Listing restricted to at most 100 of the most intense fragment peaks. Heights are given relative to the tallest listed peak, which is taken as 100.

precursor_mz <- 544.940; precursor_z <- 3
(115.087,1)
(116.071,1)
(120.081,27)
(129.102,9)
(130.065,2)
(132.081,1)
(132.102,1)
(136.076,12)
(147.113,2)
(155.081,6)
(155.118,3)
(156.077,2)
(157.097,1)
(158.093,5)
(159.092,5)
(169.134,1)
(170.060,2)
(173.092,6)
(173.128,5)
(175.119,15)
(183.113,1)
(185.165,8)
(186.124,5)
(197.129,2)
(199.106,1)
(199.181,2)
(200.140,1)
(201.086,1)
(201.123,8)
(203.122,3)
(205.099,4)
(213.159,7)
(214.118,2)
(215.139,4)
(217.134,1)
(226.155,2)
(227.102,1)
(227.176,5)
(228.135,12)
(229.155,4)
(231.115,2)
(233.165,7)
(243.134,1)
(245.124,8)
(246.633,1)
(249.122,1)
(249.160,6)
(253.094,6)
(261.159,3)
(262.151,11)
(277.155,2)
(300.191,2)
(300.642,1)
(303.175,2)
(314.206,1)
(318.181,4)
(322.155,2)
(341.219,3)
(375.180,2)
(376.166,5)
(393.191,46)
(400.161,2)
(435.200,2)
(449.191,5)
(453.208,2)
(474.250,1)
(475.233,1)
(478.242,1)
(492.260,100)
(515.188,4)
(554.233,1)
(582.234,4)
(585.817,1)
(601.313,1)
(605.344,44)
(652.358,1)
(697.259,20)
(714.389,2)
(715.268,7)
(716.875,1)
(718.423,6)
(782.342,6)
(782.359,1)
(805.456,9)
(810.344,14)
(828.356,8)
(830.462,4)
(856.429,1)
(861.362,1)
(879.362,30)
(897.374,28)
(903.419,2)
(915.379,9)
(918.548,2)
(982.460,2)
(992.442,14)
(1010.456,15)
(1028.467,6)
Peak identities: 175.119 [y_1 +R]; 262.151 [y_2 +S]; 393.191 [y_3 +M]; 492.260 [y_4 +V]; 246.633 [y_4++]; 605.344 [y_5 +I]; 303.175 [y_5++]; 718.423 [y_6 +L]; 805.456 [y_7 +S]; 918.548 [y_8 +I]; 585.817 [y_10++ +HD]; 201.086 [b_2 +EA]; 715.268 [b_6]; 828.356 [b_7 +I]; 915.379 [b_8 +S]; 1028.467 [b_9 +L]; 158.093 [y_1-NH3]; 245.124 [y_2-NH3]; 375.180 [y_3-H2O]; 376.166 [y_3-NH3]; 474.250 [y_4-H2O]; 475.233 [y_4-NH3]; 582.234 [b_5-H2O]; 697.259 [b_6-H2O]; 810.344 [b_7-H2O]; 897.374 [b_8-H2O]; 449.191 [b_8-H2O++]; 1010.456 [b_9-H2O]; 173.092 [a_2]; 173.128 [internal IS-CO]; 183.113 [internal IS-H2O]; 185.165 [internal IV-CO]; 199.181 [internal LI-CO]; 201.123 [internal IS]; 203.122 [internal VM-CO]; 213.159 [internal IV]; 227.176 [internal LI]; 231.115 [internal VM]; 253.094 [internal DH]; 314.206 [internal ISL]; 400.161 [internal FDH]; 453.208 [internal HDIS]; 515.188 [internal FDHD]; 120.081 [imm. F]
Proposed sequence: EAFDHDISLIVMSR
Reliability: 0.99
Modifications: none
Elemental formula: C71H113N19O23S
Theoretical neutral mass: 1631.7977 Da
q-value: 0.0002
Measured neutral mass: 1631.798 Da

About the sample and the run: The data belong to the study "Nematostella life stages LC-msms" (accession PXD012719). The biological source of the sample is Nematostella vectensis. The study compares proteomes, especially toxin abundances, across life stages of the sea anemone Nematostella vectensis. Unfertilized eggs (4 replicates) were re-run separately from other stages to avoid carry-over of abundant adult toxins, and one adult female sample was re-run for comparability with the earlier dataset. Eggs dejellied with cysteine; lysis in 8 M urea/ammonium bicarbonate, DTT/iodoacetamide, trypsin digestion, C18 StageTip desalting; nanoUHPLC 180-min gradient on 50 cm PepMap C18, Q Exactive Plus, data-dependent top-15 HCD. Enzyme used for proteolysis: trypsin. Multiply charged fragments may be listed at their singly charged m/z, since the data were charge-deconvoluted.